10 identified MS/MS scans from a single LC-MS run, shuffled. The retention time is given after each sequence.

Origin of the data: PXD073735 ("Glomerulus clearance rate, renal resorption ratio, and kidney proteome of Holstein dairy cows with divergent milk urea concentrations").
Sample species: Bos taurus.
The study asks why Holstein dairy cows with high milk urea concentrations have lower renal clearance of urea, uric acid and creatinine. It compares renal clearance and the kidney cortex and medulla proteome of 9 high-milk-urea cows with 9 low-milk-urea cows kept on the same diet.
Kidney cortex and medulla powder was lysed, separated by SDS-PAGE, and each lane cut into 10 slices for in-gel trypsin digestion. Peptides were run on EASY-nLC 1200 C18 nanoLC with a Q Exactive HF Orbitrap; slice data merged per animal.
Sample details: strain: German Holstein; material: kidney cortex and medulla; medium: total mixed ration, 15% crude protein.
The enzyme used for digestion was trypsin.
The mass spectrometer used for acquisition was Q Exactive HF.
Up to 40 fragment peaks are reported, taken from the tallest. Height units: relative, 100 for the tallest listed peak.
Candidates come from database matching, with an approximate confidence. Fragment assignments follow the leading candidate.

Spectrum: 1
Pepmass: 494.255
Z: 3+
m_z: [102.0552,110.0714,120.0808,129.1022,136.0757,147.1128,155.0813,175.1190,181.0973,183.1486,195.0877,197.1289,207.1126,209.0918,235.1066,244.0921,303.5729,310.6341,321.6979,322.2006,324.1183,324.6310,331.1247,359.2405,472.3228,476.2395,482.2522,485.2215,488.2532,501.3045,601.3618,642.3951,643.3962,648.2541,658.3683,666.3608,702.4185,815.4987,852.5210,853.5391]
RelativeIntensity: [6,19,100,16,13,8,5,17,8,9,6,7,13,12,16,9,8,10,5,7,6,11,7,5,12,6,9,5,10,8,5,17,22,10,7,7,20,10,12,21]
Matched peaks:
175.1190: y(1) +R
359.2405: y(3) +AL
472.3228: y(4) +L
601.3618: y(5) +E
702.4185: y(6) +T
815.4987: y(7) +L
209.0918: b(2)-NH3
324.1183: b(3)-NH3
648.2541: b(6)-H2O
324.6310: b(6)-H2O²⁺
488.2532: p-H2O³⁺
102.0552: imm E
110.0714: imm H
Candidates:
- QPDMGHLTELALR | 90%
RT: 54.8 min

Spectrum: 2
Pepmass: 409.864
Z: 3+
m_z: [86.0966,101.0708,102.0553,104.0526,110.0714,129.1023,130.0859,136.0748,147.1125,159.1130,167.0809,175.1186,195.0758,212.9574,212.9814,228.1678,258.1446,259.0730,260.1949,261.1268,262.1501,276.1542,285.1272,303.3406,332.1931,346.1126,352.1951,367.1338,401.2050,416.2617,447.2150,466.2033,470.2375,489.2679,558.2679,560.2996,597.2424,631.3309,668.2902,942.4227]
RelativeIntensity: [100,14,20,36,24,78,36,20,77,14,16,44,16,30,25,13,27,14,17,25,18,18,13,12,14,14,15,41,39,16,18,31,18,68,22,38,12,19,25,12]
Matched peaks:
147.1125: y(1) +K
276.1542: y(2) +E
489.2679: y(5) +GGV
560.2996: y(6) +A
631.3309: y(7) +A
367.1338: b(3) +DNH
466.2033: b(4) +V
597.2424: b(5) +M
668.2902: b(6) +A
129.1023: y(1)-H2O
130.0859: y(1)-NH3
258.1446: y(2)-H2O
102.0553: imm E
104.0526: imm M
110.0714: imm H
Candidates:
- DNHVMAAGGVEK | 99%
RT: 17.9 min

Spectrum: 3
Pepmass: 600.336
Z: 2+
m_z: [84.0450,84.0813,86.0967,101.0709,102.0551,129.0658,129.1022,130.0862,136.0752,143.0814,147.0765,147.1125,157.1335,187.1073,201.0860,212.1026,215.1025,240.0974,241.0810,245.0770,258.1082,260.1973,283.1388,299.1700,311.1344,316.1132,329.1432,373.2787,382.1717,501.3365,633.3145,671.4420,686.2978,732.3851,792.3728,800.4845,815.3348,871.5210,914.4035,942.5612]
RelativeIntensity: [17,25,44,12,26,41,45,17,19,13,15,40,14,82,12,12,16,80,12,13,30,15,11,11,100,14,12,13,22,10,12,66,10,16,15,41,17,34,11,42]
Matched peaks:
147.1125: y(1) +K
260.1973: y(2) +I
373.2787: y(3) +L
501.3365: y(4) +Q
671.4420: y(6) +GL
800.4845: y(7) +E
871.5210: y(8) +A
942.5612: y(9) +A
258.1082: b(2) +EQ
329.1432: b(3) +A
129.1022: y(1)-H2O
130.0862: y(1)-NH3
240.0974: b(2)-H2O
241.0810: b(2)-NH3
311.1344: b(3)-H2O
382.1717: b(4)-H2O
102.0551: a(1)
143.0814: internal AA
201.0860: internal AE
299.1700: internal GLQ
84.0450: imm E-H2O
84.0813: imm K-NH3
86.0967: imm L/I
101.0709: imm Q
Candidates:
- EQAAEGLQLIK | 99%
RT: 46.6 min

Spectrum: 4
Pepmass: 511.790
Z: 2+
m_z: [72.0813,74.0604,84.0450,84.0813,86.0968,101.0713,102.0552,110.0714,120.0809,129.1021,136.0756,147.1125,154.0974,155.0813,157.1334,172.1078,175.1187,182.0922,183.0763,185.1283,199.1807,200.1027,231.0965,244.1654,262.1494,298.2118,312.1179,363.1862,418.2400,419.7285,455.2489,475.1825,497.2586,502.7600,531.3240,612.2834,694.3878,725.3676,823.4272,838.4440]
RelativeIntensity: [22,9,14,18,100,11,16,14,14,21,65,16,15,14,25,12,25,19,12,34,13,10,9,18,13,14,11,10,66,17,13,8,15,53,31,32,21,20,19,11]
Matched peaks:
175.1187: y(1) +R
497.2586: y(4) +QHG
612.2834: y(5) +D
725.3676: y(6) +I
363.1862: y(6)²⁺
838.4440: y(7) +L
419.7285: y(7)²⁺
455.2489: y(8)²⁺ +A
185.1283: b(2) +LA
298.2118: b(3) +L
157.1334: a(2)
84.0450: imm Q-NH3
86.0968: imm L/I
101.0713: imm Q
110.0714: imm H
Candidates:
- LALIDQHGR | 99%
RT: 28.9 min

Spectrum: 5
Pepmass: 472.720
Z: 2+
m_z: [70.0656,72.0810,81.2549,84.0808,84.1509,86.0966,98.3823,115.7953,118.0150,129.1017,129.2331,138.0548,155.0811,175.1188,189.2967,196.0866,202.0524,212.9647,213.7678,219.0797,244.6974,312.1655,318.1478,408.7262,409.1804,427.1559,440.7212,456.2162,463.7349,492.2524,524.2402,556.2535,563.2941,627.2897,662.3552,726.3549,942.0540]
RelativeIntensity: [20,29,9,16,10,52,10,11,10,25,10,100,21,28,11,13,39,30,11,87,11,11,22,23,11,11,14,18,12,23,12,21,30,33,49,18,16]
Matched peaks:
175.1188: y(1) +R
556.2535: y(4) +FSM(ox)
627.2897: y(5) +A
726.3549: y(6) +V
219.0797: b(2) +AM(ox)
318.1478: b(3) +V
492.2524: y(4)-CH4SO
563.2941: y(5)-CH4SO
155.0811: b(2)-CH4SO
440.7212: p-CH4SO²⁺
72.0810: imm V
Candidates:
- AM(ox)VAFSM(ox)R | 99%
RT: 21.7 min

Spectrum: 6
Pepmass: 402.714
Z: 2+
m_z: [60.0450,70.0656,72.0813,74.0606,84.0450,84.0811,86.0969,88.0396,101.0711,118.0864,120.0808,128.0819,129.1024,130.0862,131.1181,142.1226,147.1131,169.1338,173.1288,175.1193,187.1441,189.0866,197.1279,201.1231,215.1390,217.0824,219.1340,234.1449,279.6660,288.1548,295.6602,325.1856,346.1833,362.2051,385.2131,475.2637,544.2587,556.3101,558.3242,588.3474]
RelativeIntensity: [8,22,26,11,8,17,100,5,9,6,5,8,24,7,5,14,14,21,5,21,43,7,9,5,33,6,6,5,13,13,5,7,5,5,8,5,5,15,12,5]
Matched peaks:
175.1193: y(1) +R
475.2637: y(4) +VNS
588.3474: y(5) +I
217.0824: b(2) +SE
60.0450: a(1)
189.0866: a(2)
72.0813: imm V
84.0450: imm E-H2O
86.0969: imm L/I
Candidates:
- SEIVNSR | 90%
RT: 11.5 min

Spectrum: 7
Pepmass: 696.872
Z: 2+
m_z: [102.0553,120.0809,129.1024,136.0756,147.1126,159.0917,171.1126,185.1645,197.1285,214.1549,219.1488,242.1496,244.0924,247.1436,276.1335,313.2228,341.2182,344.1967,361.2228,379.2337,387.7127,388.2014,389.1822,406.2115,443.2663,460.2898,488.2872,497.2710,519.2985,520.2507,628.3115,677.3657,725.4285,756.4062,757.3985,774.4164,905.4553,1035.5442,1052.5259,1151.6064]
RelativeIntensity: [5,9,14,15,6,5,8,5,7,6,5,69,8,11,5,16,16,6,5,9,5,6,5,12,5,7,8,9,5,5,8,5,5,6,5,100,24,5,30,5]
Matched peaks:
147.1126: y(1) +K
406.2115: y(3) +QM
519.2985: y(4) +I
677.3657: y(6) +GT
774.4164: y(7) +P
387.7127: y(7)²⁺
905.4553: y(8) +M
1052.5259: y(9) +F
242.1496: b(3) +AGL
341.2182: b(4) +V
488.2872: b(5) +F
129.1024: y(1)-H2O
388.2014: y(3)-H2O
389.1822: y(3)-NH3
756.4062: y(7)-H2O
214.1549: a(3)
313.2228: a(4)
460.2898: a(5)
171.1126: internal GL
219.1488: internal VF-CO
247.1436: internal VF
497.2710: internal PGTIQ
628.3115: internal PGTIQM
120.0809: imm F
Candidates:
- AGLVFMPGTIQMK | 99%
RT: 65.8 min

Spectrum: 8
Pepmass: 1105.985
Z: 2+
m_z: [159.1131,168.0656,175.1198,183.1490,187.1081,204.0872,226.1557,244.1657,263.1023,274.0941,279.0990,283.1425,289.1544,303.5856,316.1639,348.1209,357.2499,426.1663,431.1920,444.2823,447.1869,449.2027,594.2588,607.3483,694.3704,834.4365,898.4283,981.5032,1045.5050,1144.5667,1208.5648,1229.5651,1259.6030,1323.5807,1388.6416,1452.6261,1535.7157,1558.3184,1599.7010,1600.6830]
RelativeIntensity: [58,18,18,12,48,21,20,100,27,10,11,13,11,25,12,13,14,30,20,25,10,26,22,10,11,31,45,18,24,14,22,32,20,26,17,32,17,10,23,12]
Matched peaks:
244.1657: y(2) +PK
357.2499: y(3) +L
444.2823: y(4) +S
607.3483: y(5) +Y
694.3704: y(6) +S
898.4283: y(8) +GM(ox)
1045.5050: y(9) +F
1208.5648: y(10) +Y
1323.5807: y(11) +D
1452.6261: y(12) +E
1599.7010: y(13) +F
187.1081: b(2) +SV
449.2027: b(4) +FD
226.1557: y(2)-H2O
834.4365: y(8)-CH4SO
981.5032: y(9)-CH4SO
1144.5667: y(10)-CH4SO
1388.6416: y(12)-CH4SO
316.1639: b(3)-H2O
431.1920: b(4)-H2O
594.2588: b(5)-H2O
159.1131: a(2)
263.1023: internal FD
279.0990: internal DY
426.1663: internal FDY
Candidates:
- SVFDYFEDYFGM(ox)SYSLPK | 99%
RT: 83.5 min

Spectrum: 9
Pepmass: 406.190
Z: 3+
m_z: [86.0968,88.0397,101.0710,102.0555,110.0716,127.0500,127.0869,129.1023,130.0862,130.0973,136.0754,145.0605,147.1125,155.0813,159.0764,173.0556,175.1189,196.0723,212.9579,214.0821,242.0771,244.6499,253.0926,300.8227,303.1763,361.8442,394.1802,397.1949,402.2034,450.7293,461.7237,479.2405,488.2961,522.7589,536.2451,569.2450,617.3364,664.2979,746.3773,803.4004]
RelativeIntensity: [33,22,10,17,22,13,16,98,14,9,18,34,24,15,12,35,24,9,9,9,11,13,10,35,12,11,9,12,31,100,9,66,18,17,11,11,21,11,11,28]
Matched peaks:
175.1189: y(1) +R
303.1763: y(2) +Q
488.2961: y(4) +GK
244.6499: y(4)²⁺
617.3364: y(5) +E
746.3773: y(6) +E
803.4004: y(7) +G
402.2034: y(7)²⁺
450.7293: y(8)²⁺ +P
479.2405: y(9)²⁺ +G
522.7589: y(10)²⁺ +S
173.0556: b(2) +DG
242.0771: b(3)-H2O
88.0397: a(1)
145.0605: a(2)
127.0869: internal GP-CO
155.0813: internal GP
101.0710: imm Q
102.0555: imm E
Candidates:
- DGSGPGEEGKQR | 99%
RT: 7.9 min

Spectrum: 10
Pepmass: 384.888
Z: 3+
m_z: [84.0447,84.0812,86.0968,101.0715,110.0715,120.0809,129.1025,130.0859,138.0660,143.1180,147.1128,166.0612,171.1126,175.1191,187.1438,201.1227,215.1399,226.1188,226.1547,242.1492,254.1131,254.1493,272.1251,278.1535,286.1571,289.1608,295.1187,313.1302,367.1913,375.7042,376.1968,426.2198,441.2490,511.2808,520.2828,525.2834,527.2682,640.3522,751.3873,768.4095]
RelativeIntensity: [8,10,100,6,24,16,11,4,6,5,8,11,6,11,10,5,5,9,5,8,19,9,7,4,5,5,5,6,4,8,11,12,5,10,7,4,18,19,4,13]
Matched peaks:
175.1191: y(1) +R
289.1608: y(2) +N
426.2198: y(3) +H
527.2682: y(4) +T
640.3522: y(5) +L
768.4095: y(6) +Q
441.2490: y(7)²⁺ +L
520.2828: y(9)²⁺ +GT
171.1126: b(2) +LG
751.3873: y(6)-NH3
375.7042: y(6)-H2O²⁺
376.1968: y(6)-NH3²⁺
511.2808: y(9)-H2O²⁺
254.1493: b(3)-H2O
143.1180: a(2)
187.1438: internal TL-CO
215.1399: internal TL
242.1492: internal LQ
84.0447: imm Q-NH3
86.0968: imm L/I
101.0715: imm Q
110.0715: imm H
Candidates:
- LGTLQLTHNR | 99%
RT: 25.5 min